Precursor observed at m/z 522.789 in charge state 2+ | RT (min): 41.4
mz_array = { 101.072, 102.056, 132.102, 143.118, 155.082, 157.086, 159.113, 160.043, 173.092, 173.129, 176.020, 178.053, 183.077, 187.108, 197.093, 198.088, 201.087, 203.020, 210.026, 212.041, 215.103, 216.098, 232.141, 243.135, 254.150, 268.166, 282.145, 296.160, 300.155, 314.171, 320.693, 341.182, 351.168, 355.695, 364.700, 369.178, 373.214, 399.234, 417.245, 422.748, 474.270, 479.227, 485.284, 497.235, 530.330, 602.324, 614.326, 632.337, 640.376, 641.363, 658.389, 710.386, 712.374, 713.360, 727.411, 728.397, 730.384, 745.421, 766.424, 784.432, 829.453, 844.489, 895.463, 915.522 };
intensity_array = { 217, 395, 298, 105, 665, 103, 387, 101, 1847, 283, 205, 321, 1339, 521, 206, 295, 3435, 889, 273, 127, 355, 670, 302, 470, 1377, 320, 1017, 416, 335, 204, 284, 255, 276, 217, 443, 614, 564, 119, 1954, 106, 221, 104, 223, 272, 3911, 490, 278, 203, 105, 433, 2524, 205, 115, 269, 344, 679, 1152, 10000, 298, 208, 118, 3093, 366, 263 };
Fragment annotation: y1 +L at 132.102, y3 +RE at 417.245, y4 +L at 530.330, y5 +Q at 658.389, y6 +S at 745.421, y6(2+) at 373.214, y7 +V at 844.489, y7(2+) at 422.748, y8 +A at 915.522, b2 +EA at 201.087, b3 +V at 300.155, b7 at 784.432, y2-H2O at 243.135, y3-H2O at 399.234, y5-H2O at 640.376, y5-NH3 at 641.363, y5-H2O(2+) at 320.693, y6-H2O at 727.411, y6-NH3 at 728.397, y6-NH3(2+) at 364.700, b2-H2O at 183.077, b3-H2O at 282.145, b4-H2O at 369.178, b5-H2O at 497.235, b7-H2O at 766.424, b8-H2O at 895.463, a1 at 102.056, a2 at 173.092, VS-CO internal at 159.113, VS internal at 187.108, SQ-H2O internal at 198.088, SQ internal at 216.098, SQLR internal at 485.284, imm Q at 101.072
Peptide: EAVSQLREL
Estimated confidence: 99%
PTMs: none; Calculated monoisotopic mass: 1043.5611 Da; Bond coverage: 8 of 8; Species: Homo sapiens; Observed mass: 1043.563 Da

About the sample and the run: Derived from Homo sapiens. Recorded for this sample: strain: U2OS; material: cells; method: Q Exactive HF; fraction: F1. Fragmented using HCD.